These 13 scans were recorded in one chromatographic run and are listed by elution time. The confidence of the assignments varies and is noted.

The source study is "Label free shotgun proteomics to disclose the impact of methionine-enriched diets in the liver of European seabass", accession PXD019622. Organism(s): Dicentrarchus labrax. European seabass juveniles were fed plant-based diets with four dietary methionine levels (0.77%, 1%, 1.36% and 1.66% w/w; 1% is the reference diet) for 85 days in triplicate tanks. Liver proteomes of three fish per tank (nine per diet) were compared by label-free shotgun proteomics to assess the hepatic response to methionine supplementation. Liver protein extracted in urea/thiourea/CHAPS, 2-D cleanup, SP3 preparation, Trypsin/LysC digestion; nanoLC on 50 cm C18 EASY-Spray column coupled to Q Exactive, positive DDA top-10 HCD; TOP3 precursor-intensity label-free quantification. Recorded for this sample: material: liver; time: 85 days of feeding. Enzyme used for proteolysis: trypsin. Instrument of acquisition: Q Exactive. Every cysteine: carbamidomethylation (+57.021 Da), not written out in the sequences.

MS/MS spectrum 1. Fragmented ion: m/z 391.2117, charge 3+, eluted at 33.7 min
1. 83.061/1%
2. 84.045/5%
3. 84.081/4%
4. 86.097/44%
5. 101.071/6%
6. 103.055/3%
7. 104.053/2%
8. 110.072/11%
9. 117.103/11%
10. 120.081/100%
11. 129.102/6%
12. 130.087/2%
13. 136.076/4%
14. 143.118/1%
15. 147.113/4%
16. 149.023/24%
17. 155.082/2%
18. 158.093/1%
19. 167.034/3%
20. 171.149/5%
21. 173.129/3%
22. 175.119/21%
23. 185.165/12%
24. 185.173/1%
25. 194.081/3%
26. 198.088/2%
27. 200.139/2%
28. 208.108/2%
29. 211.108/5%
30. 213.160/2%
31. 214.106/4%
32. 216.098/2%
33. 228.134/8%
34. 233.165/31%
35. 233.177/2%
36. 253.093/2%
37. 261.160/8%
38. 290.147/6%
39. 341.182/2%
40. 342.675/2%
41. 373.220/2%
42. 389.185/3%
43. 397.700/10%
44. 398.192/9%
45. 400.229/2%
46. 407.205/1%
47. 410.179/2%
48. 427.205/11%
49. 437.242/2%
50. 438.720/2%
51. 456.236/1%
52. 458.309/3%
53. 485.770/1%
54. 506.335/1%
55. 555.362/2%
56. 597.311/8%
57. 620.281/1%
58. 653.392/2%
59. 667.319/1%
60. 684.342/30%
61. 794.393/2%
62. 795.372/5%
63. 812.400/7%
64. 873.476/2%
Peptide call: FLVQSGIHDR (firm, 99%)
Ions assigned:
immonium Q-NH3 84.05
immonium L/I 86.10
immonium Q 101.07
immonium H 110.07
immonium F 120.08
y1-NH3 158.09
y1 175.12
int LV-CO 185.17
int QS-H2O 198.09
int VQ-CO 200.14
int LV 213.16
y3^2+ 214.11
int QS 216.10
int VQ 228.13
a2 233.17
int HD 253.09
b2 261.16
y2 290.15
y6^2+ 342.68
y7-H2O^2+ 397.70
y7-NH3^2+ 398.19
y3-NH3 410.18
y3 427.21
y8^2+ 456.24
y5 597.31
y6-NH3 667.32
y6 684.34
y7-H2O 794.39
y7-NH3 795.37
y7 812.40

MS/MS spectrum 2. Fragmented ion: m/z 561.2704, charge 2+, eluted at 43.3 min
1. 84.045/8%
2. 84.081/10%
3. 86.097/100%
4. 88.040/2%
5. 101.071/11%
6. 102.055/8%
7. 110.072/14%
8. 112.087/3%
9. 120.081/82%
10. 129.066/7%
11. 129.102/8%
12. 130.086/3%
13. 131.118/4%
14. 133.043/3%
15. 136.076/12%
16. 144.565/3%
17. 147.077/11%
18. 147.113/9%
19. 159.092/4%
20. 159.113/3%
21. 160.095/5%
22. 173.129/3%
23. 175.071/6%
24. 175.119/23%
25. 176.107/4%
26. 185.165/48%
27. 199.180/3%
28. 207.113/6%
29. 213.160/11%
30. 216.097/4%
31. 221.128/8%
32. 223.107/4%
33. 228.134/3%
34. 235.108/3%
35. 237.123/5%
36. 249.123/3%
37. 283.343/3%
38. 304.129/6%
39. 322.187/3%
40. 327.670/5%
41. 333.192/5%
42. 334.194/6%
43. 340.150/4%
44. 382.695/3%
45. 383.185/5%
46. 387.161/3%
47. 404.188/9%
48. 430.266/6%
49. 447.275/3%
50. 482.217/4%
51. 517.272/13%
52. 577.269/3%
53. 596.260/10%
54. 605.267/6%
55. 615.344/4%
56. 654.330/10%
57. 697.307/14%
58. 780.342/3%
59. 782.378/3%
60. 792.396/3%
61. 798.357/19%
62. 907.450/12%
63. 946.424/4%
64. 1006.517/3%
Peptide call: (pyro)-QDLQHLNDR (firm, 99%)
Ions assigned:
a1 84.05
immonium L/I 86.10
immonium D 88.04
immonium Q 101.07
immonium H 110.07
immonium R-NH3 112.09
y1 175.12
y5^2+ 327.67
b3 340.15
y6-H2O^2+ 382.70
y6-NH3^2+ 383.19
y3-NH3 387.16
y3 404.19
y4 517.27
a5 577.27
b5 605.27
y5 654.33

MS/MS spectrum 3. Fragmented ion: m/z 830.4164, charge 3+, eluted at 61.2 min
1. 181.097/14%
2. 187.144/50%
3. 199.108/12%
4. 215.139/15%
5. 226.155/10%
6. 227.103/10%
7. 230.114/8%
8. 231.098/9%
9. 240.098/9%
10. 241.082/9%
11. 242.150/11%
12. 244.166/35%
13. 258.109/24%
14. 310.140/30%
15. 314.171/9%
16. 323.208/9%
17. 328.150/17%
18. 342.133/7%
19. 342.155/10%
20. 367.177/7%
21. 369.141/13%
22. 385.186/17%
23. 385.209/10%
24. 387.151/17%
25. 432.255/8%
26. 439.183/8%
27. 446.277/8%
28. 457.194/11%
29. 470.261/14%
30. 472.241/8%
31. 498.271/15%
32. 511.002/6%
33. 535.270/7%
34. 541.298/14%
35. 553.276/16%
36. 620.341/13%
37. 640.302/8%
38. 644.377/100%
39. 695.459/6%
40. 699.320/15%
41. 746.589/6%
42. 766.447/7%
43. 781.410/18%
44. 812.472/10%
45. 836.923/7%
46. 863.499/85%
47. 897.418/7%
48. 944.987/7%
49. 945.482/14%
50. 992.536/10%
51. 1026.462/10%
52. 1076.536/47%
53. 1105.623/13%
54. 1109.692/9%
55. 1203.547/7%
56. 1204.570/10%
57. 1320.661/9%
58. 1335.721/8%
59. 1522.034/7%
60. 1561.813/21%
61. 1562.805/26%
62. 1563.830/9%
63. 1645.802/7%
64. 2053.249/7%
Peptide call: TLQEEPTEPETELEPPKAPEPK (firm, 99%)
Ions assigned:
a2 187.14
b2 215.14
y2-H2O 226.16
y2 244.17
int EPT-H2O 310.14
int PPK 323.21
int EPT 328.15
int QEE-H2O 369.14
int QEE 387.15
y8^2+ 432.26
int EEPT 457.19
y4 470.26
b4 472.24
y5 541.30
int PPKAPE 620.34
int PETELE 699.32
y7 766.45
y14^2+ 781.41
y15-H2O^2+ 836.92
y8 863.50
y17^2+ 944.99
y17^2+ isotope 945.48
y9 992.54
y10 1105.62
y12 1335.72
y14 1561.81
y14 isotope 1562.81

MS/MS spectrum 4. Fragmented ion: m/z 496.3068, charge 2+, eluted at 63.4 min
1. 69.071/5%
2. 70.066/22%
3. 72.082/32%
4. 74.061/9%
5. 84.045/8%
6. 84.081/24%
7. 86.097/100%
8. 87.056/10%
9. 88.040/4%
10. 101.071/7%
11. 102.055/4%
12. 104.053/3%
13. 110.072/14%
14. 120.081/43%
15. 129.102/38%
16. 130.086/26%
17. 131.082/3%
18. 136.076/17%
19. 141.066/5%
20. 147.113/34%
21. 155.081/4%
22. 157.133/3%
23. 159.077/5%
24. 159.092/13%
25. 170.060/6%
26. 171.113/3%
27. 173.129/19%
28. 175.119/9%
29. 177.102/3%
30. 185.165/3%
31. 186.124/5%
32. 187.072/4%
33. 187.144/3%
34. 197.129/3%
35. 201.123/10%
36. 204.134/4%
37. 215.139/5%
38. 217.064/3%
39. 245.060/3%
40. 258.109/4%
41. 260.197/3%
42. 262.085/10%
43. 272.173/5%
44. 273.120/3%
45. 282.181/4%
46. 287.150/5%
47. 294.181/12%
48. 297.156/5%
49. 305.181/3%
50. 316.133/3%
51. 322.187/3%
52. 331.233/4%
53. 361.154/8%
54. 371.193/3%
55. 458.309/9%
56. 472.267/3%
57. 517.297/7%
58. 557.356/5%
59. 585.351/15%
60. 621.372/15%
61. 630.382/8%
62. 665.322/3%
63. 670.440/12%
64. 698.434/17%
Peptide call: FRPALIFK (good, 95%)
Ions assigned:
immonium P 70.07
immonium K-NH3 84.08
immonium L/I 86.10
immonium F 120.08
y1-H2O 129.10
y1-NH3 130.09
y1 147.11
int PAL 282.18
b2-NH3 287.15
y2 294.18
b4 472.27
a5 557.36
b5 585.35
a6 670.44
b6 698.43

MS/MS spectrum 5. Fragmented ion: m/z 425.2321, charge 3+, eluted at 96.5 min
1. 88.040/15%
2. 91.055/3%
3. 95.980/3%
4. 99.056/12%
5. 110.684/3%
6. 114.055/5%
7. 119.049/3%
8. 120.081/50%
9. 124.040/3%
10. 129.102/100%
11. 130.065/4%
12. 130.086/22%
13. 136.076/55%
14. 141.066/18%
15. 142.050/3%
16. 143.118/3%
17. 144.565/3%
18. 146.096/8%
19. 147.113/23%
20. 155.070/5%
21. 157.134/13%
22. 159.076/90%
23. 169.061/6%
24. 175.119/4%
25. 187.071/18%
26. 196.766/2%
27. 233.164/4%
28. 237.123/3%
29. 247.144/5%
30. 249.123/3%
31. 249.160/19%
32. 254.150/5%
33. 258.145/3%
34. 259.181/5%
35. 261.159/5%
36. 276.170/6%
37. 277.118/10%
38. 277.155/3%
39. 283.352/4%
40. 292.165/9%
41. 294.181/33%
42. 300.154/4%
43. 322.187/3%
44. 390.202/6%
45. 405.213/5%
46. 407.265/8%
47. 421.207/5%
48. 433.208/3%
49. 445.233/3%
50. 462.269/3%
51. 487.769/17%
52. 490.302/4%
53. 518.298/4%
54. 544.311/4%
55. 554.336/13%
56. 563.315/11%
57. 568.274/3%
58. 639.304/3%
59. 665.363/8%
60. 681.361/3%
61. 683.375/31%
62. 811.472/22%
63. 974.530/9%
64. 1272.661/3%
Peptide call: DAIYKEFIFK (firm, 99%)
Ions assigned:
a1 88.04
immonium F 120.08
y1-H2O 129.10
y1-NH3 130.09
immonium Y 136.08
y1 147.11
a2 159.08
b2-H2O 169.06
b2 187.07
int FI-CO 233.16
int EF-CO 249.12
int KE 258.15
int FI 261.16
y2-H2O 276.17
int EF 277.12
y2-NH3 277.16
int YK 292.17
y2 294.18
b3 300.15
int EFI 390.20
int KEF 405.21
y3 407.27
int YKE 421.21
y7^2+ 487.77
int KEFI 518.30
y8^2+ 544.31
y4 554.34
int YKEF 568.27
y5-H2O 665.36
y5 683.38
y6 811.47
y7 974.53

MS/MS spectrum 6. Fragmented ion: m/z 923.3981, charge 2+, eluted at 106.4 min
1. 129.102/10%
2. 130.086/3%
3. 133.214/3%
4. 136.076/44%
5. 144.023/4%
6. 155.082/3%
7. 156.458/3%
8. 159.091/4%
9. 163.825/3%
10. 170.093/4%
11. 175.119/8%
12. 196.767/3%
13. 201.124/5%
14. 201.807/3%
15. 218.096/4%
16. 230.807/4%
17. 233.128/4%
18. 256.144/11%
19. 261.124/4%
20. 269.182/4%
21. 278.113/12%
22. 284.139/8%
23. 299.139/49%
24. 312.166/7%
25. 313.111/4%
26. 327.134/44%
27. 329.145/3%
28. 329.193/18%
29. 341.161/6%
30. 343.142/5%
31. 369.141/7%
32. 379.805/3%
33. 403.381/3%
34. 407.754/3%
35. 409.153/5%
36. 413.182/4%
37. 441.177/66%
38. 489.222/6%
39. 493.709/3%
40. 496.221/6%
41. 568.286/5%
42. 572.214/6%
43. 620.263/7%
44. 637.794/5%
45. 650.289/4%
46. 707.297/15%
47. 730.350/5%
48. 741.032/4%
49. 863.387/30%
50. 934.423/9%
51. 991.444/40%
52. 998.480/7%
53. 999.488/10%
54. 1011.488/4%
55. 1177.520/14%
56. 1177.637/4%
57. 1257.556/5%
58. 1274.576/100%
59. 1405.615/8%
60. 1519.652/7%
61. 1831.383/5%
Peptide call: DPNDYVCHSYSYGLR (speculative, 35%)
Ions assigned:
immonium Y 136.08
y1 175.12
a3 299.14
b3 327.13
y12 1519.65

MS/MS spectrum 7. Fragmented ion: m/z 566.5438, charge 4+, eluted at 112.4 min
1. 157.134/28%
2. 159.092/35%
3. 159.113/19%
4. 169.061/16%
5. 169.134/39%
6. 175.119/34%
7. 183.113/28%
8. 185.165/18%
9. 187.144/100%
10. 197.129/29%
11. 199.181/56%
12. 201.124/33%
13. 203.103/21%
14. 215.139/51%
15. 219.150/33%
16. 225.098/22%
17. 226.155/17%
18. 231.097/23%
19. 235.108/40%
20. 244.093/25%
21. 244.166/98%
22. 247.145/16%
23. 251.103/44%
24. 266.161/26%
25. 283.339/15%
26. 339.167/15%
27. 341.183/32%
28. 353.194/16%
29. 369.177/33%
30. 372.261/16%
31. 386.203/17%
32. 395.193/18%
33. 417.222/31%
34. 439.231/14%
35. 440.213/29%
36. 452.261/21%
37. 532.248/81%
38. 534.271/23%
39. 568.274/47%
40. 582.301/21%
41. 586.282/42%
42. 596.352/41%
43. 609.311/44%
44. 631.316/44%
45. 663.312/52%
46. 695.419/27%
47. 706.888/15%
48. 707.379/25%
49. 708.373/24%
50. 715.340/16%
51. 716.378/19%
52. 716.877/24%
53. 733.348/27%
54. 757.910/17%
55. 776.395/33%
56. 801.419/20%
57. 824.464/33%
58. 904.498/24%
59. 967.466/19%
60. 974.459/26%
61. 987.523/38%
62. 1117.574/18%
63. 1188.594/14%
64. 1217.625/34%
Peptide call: QGSLAEFVTLTEYEVSHKPK (firm, 99%)
Ions assigned:
b2-NH3 169.06
y2-H2O 226.16
y2 244.17
int SHK 353.19
b4-NH3 369.18
y3 372.26
b4 386.20
b5-H2O 439.23
b5-NH3 440.21
int VSHK 452.26
b6-H2O 568.27
b6 586.28
y5 596.35
y10^2+ 609.31
y6 695.42
y12-H2O^2+ 707.38
b7-H2O 715.34
y12^2+ 716.38
y12^2+ isotope 716.88
b7 733.35
y7 824.46
y8 987.52
y10 1217.63

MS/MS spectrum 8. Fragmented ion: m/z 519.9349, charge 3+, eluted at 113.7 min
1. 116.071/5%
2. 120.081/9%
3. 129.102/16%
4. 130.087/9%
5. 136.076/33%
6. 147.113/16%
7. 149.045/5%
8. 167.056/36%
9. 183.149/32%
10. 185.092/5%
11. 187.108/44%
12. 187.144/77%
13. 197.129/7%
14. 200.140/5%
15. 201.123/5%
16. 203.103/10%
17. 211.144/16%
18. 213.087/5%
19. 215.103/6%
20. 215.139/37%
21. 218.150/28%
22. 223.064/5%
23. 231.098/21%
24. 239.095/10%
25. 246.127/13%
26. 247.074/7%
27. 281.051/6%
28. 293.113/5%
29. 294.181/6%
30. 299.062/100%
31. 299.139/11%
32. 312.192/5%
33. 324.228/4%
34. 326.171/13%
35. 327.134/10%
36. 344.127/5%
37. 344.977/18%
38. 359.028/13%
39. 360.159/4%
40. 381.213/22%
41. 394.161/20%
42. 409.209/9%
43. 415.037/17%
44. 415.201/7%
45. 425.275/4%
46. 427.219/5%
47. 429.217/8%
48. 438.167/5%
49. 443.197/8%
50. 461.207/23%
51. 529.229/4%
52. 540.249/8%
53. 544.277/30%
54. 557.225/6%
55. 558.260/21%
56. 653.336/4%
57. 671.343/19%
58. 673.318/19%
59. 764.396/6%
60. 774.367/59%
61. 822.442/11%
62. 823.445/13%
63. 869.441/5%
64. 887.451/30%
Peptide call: TLMDPIITEYYAK (firm, 99%)
Ions assigned:
y1-H2O 129.10
y1-NH3 130.09
immonium Y 136.08
y1 147.11
int PI-CO 183.15
int DP-CO 185.09
a2 187.14
b2-H2O 197.13
y2-H2O 200.14
y2-NH3 201.12
int TE-CO 203.10
int PI 211.14
int DP 213.09
b2 215.14
y2 218.15
int TE 231.10
int MD 247.07
int EY 293.11
int YY-CO 299.14
int PII 324.23
int DPI 326.17
int YY 327.13
int MDP 344.13
int LMD 360.16
y3 381.21
int TEY 394.16
int PIIT 425.28
b4-H2O 443.20
b4 461.21
b5-H2O 540.25
y4 544.28
int TEYY 557.23
b5 558.26
b6-H2O 653.34
b6 671.34
y5 673.32
y6 774.37
y7-H2O 869.44
y7 887.45

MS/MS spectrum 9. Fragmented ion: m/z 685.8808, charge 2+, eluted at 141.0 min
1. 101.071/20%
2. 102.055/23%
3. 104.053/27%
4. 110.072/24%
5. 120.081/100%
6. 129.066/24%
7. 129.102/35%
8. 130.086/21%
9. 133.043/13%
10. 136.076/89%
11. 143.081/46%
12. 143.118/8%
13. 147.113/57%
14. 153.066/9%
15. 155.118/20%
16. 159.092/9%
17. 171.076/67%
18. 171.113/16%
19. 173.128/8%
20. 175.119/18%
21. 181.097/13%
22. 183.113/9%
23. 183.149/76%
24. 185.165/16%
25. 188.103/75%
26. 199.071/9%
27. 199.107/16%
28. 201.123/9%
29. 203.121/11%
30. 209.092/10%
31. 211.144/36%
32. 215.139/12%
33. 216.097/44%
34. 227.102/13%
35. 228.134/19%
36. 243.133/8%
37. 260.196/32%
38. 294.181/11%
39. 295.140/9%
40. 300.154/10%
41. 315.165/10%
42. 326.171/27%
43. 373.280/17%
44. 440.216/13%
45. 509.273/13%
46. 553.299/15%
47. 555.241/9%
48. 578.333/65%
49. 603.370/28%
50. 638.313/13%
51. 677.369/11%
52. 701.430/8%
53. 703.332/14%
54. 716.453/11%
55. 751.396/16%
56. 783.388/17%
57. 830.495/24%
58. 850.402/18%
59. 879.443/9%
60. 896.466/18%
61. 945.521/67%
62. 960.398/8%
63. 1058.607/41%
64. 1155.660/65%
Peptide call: NTPLDNLTELLK (firm, 99%)
Ions assigned:
immonium E 102.06
y1-H2O 129.10
y1-NH3 130.09
y1 147.11
a2 188.10
b2-NH3 199.07
b2 216.10
y2 260.20
b3-H2O 295.14
int PLD 326.17
y3 373.28
int PLDN 440.22
int PLDNL 553.30
y10^2+ 578.33
y5 603.37
parent-NH3^2+ 677.37
y6 716.45
y7 830.50
y8 945.52
y9 1058.61
y10 1155.66

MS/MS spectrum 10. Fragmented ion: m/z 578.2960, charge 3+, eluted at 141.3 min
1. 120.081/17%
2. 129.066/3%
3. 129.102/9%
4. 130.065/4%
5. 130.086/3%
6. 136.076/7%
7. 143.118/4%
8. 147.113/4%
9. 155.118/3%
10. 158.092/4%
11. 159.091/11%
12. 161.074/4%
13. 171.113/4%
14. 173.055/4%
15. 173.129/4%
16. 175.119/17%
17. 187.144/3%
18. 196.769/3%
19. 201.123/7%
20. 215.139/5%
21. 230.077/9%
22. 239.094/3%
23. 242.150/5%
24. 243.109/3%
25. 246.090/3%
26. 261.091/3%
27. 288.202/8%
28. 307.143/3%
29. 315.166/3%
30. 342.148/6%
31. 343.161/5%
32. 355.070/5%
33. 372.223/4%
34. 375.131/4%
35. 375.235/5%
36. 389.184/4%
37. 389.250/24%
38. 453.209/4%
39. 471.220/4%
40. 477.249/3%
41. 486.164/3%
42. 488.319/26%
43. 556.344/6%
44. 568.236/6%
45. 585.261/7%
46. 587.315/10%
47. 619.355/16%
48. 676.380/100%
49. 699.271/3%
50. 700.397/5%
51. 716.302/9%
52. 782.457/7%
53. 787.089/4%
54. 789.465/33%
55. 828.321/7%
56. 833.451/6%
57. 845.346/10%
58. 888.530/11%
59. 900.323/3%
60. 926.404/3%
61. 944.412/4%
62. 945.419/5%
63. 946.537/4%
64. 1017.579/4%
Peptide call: DGGLQNMEVLGMVTLR (firm, 99%)
Ions assigned:
int GL-CO 143.12
y1-NH3 158.09
int GL 171.11
b2 173.06
int VT-CO 173.13
y1 175.12
int TL-CO 187.14
int VT 201.12
int TL 215.14
b3 230.08
int LQ 242.15
int QN 243.11
int NM 246.09
int ME 261.09
y2 288.20
a4 315.17
b4 343.16
y3-NH3 372.22
int NME 375.13
int GMVT 389.18
y3 389.25
b5-H2O 453.21
b5 471.22
y4 488.32
b6-NH3 568.24
b6 585.26
y5 619.36
y6 676.38
b7-NH3 699.27
b7 716.30
y7 789.47
b8-NH3 828.32
b8 845.35
y8 888.53
b9-H2O 926.40
b9 944.41
b9 isotope 945.42
y9 1017.58

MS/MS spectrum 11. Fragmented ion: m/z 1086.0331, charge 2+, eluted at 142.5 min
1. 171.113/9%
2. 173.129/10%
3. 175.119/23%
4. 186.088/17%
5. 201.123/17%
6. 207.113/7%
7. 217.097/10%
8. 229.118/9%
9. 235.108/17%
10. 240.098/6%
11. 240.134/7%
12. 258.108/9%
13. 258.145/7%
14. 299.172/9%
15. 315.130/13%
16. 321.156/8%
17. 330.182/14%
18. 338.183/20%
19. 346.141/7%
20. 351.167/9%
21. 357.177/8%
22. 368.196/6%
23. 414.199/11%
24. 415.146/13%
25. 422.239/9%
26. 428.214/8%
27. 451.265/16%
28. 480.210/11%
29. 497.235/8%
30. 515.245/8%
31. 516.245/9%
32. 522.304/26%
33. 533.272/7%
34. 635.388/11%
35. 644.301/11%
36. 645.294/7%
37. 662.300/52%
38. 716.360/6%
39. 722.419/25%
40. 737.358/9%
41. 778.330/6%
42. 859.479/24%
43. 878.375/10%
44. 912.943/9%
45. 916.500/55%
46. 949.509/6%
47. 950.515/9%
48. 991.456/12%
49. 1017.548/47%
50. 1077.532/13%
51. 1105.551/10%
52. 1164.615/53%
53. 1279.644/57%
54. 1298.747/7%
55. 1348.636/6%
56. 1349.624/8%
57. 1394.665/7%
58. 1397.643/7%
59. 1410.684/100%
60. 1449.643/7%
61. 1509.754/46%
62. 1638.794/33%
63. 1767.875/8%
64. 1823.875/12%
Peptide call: FSLGQEVMDFTGHSLALYR (firm, 99%)
Ions assigned:
int LG 171.11
int SL-CO 173.13
y1 175.12
int GQ 186.09
int SL 201.12
a2 207.11
b2-H2O 217.10
int EV 229.12
b2 235.11
int QE-H2O 240.10
int SLG-H2O 240.13
int QE 258.11
int SLG 258.15
int LGQ 299.17
int GQE 315.13
y2-NH3 321.16
b3-H2O 330.18
y2 338.18
int VMD 346.14
int QEV 357.18
int GQEV 414.20
int LGQE 428.21
y3 451.27
b5-NH3 516.25
y4 522.30
b5 533.27
y5 635.39
b6-H2O 644.30
b6-NH3 645.29
y6 722.42
y7 859.48
y8 916.50
y9 1017.55
y10 1164.62
y11 1279.64
y12 1410.68
b13 1449.64
y13 1509.75
y14 1638.79
y16 1823.88

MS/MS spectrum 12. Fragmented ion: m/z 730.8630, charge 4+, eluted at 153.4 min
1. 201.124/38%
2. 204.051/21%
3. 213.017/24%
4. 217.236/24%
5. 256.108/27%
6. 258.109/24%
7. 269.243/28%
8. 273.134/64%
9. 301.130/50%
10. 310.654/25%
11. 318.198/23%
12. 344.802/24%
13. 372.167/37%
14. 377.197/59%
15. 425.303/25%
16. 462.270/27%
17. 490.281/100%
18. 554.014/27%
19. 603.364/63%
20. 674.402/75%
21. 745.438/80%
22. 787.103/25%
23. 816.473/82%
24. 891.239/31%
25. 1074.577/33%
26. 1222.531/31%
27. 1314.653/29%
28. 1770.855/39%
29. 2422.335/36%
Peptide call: NWADAQTQIQSIAASFDQEAAAILMAR (good, 90%)
Ions assigned:
int SI 201.12
int QE 258.11
a2 273.13
b2 301.13
b3 372.17
y3 377.20
y4 490.28
y5 603.36
y6 674.40
y7 745.44
y8 816.47

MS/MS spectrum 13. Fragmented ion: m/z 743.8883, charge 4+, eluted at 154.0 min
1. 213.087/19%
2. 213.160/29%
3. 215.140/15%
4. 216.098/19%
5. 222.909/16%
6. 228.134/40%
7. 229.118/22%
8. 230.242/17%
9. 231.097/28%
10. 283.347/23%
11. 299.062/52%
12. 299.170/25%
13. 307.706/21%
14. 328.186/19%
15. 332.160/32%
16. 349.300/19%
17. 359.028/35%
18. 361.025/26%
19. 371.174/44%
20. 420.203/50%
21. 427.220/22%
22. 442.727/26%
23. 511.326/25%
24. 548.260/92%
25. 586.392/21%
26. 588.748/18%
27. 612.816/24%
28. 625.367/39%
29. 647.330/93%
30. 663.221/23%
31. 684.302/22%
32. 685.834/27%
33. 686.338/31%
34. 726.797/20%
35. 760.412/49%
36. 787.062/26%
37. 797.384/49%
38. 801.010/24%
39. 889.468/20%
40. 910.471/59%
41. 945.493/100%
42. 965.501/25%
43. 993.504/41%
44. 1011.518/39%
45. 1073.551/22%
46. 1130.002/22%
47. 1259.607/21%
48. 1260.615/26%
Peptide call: CPLPSELLTFTELVLDAQGQLVQMNR (good, 90%)
Ions assigned:
int TE-H2O 213.09
int LV 213.16
int LT 215.14
int VQ 228.13
int LD 229.12
int TE 231.10
int GQL 299.17
int VLD 328.19
b3 371.17
y3 420.20
int LPSE 427.22
y4 548.26
y5 647.33
b6 684.30
y6 760.41
b7 797.38
b8 910.47
y8 945.49
b9-H2O 993.50
b9 1011.52
y9 1073.55
y11 1259.61
y11 isotope 1260.62